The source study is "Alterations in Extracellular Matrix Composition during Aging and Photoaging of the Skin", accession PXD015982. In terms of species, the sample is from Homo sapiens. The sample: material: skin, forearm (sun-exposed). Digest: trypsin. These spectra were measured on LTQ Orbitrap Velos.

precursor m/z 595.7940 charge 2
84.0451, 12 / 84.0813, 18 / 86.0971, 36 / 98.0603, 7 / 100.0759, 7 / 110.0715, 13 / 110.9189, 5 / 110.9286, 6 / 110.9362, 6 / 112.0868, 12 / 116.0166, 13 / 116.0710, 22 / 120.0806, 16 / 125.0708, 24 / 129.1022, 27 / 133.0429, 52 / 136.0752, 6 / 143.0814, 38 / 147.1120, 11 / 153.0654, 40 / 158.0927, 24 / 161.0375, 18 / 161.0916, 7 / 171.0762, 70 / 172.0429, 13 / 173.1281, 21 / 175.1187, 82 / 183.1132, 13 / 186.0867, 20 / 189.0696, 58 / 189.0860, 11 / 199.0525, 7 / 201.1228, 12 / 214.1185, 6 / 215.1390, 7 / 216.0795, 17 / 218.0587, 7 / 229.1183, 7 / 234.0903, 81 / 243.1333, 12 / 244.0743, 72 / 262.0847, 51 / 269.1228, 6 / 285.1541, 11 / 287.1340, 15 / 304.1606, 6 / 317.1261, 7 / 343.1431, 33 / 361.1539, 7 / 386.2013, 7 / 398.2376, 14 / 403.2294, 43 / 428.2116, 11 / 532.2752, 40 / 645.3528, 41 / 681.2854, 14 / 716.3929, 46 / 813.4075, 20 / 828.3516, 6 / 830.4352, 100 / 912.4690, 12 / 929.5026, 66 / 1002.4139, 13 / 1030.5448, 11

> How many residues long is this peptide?
It has 10 residues.

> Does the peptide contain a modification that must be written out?
Yep: carbamidomethylation on C1.

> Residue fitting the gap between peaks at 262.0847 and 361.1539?
The step is 99.0692; valine (V) has residue mass 99.0684 and matches it.

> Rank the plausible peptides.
{"C(+57.02)TVNALEVER": "very strong, 99%"}

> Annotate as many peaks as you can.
{"175.1187": "y1", "304.1606": "y2", "403.2294": "y3", "532.2752": "y4", "645.3528": "y5", "716.3929": "y6", "830.4352": "y7", "929.5026": "y8", "1030.5448": "y9", "262.0847": "b2", "361.1539": "b3", "158.0927": "y1-NH3", "287.1340": "y2-NH3", "386.2013": "y3-NH3", "813.4075": "y7-NH3", "912.4690": "y8-NH3", "244.0743": "b2-H2O", "343.1431": "b3-H2O", "133.0429": "a1", "234.0903": "a2", "173.1281": "TV-CO internal", "183.1132": "TV-H2O internal", "186.0867": "NA internal", "201.1228": "TV internal", "214.1185": "VN internal", "215.1390": "LE-CO internal", "229.1183": "EV internal", "243.1333": "LE internal", "285.1541": "VNA internal", "398.2376": "VNAL internal", "428.2116": "NALE internal", "84.0451": "imm E-H2O", "86.0971": "imm L/I", "112.0868": "imm R-NH3"}

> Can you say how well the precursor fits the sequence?
The deviation from the calculated m/z of 595.7953 is -2.2 ppm.

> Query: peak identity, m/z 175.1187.
Ion y1 is the peak at m/z 175.1187: the last residue (R), charge 1+.

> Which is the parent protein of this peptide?
Keratin, type I cuticular Ha7 (KRT37, O76014), residues 325 to 334 (shared; other genes: 1).